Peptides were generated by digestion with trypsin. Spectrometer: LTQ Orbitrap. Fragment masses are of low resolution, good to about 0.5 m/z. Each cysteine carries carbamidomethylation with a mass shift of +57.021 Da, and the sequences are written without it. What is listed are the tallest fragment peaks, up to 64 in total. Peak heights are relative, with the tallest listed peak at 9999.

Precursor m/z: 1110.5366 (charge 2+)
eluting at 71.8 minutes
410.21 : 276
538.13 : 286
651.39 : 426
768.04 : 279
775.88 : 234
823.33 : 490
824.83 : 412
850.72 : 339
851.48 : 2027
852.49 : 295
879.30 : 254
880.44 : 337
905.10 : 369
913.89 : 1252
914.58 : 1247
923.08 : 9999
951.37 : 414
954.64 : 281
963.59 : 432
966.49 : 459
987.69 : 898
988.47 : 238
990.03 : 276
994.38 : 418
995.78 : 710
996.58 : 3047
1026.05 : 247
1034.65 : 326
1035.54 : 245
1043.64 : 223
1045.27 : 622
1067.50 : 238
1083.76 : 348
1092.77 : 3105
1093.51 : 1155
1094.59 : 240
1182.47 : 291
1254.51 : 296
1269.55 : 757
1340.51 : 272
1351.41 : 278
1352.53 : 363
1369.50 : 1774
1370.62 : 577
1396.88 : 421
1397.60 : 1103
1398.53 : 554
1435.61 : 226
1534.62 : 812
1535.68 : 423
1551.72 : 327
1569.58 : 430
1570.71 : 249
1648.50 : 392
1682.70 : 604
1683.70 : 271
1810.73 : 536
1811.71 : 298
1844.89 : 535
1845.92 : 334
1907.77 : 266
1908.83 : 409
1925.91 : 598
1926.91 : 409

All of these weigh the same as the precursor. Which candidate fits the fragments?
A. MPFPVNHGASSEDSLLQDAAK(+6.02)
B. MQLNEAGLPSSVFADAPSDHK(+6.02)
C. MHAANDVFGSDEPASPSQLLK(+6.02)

A - MPFPVNHGASSEDSLLQDAAK(+6.02). Totals of matched b and y ions: 28 for A, 4 for B and 4 for C.

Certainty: 99%
Peak annotations: y4 (410.21), y5 (538.13), y6 (651.39), y15^2 (768.04), b7 (823.33), y16^2 (824.83), y8 (851.48), b8 (880.44), y18-H2O^2 (913.89), y18^2 (923.08), b9 (951.37), y9 (966.49), y19-H2O^2 (987.69), y19^2 (996.58), y11 (1182.47), b12 (1254.51), y12 (1269.55), y13 (1340.51), b13-H2O (1351.41), b13-NH3 (1352.53), b13 (1369.50), b13 13C (1370.62), y14 (1397.60), y14 13C (1398.53), y15 (1534.62), y15 13C (1535.68), b15-H2O (1551.72), b15 (1569.58), b15 13C (1570.71), b16 (1682.70), b16 13C (1683.70), b17 (1810.73), b17 13C (1811.71), y18 (1844.89), y18 13C (1845.92), b18-H2O (1907.77), b18-NH3 (1908.83), b18 (1925.91), b18 13C (1926.91)